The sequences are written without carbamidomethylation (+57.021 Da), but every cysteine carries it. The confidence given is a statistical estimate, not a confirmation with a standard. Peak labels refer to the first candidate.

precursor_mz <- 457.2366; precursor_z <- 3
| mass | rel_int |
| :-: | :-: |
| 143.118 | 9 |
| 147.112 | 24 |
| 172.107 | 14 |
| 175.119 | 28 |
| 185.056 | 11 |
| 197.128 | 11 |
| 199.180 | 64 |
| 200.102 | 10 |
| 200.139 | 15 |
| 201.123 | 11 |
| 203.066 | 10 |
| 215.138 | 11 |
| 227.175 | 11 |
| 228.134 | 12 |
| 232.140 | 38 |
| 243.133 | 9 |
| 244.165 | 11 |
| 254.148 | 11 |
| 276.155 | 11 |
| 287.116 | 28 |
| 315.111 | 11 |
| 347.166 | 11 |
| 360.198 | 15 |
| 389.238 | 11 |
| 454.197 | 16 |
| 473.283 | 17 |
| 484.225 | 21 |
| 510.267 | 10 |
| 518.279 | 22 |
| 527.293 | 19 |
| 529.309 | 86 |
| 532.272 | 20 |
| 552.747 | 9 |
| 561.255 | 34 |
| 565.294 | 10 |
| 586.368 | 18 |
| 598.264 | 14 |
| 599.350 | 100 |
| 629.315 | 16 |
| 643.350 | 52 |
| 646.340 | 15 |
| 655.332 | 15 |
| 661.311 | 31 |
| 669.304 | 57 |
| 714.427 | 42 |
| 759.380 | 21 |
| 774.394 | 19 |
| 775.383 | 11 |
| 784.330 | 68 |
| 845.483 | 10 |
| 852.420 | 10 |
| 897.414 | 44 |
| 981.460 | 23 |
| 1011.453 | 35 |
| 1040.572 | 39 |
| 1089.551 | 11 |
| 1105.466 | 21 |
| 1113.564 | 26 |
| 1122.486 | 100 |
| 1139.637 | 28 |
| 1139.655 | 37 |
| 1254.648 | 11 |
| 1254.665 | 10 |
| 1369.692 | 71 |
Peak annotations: 147.112 = y1 +K | 276.155 = y2 +E | 389.238 = y3 +L | 518.279 = y4 +E | 655.332 = y5 +H | 1040.572 = y9 | 1139.637 = y10 +V | 1254.665 = y11 +D | 852.420 = b8 | 981.460 = b9 +E | 203.066 = a2 | 1369.692 = precursor
Best hit: DDVGK[Methyl]SVHELEK
Match probability: 35%
Lower-ranked matches: anything else 65%
Neutral mass: 1368.688 Da

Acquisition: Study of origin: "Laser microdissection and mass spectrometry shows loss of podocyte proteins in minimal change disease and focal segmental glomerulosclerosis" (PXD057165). In terms of species, the sample is from Homo sapiens. Conditions of this sample: material: kidney glomeruli (laser-microdissected, FFPE biopsy); clinical group: membranous nephropathy. enzyme=trypsin. Measured on Q Exactive.